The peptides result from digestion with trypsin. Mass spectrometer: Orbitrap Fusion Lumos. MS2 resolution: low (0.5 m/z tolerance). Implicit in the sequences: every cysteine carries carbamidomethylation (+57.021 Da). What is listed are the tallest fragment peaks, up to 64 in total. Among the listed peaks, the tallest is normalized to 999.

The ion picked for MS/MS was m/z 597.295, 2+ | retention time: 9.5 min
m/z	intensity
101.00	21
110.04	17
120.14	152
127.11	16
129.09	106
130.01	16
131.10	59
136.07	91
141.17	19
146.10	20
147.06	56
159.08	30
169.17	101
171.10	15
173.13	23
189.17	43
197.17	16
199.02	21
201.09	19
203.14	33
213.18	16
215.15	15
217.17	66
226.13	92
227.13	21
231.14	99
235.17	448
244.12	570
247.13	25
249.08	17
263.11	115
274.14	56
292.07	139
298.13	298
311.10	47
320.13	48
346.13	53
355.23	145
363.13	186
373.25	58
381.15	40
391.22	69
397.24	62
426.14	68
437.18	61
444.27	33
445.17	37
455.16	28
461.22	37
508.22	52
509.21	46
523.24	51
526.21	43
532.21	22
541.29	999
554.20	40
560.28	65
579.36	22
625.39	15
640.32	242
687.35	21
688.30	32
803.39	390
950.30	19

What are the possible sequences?
AGDFYVPAEPK
Reliability: confident

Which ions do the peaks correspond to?
y(1)	147.06
y(3)	373.25
y(4)	444.27
y(5)	541.29
y(6)	640.32
y(7)	803.39
b(2)	129.09
b(4)	391.22
b(5)	554.20
y(3)-H2O	355.23
y(4)-H2O	426.14
y(5)-H2O	523.24
a(2)	101.00
a(4)	363.13
a(5)	526.21
y(2)-H2O or b(3)-H2O	226.13
y(2) or b(3)	244.12
imm(F)	120.14
imm(Y)	136.07

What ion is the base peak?
The ion y(5) accounts for m/z 541.29: the last 5 residues (PAEPK), charge 1+.

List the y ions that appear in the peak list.
y1, y3, y4, y5, y6 and y7.

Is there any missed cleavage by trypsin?
No, none.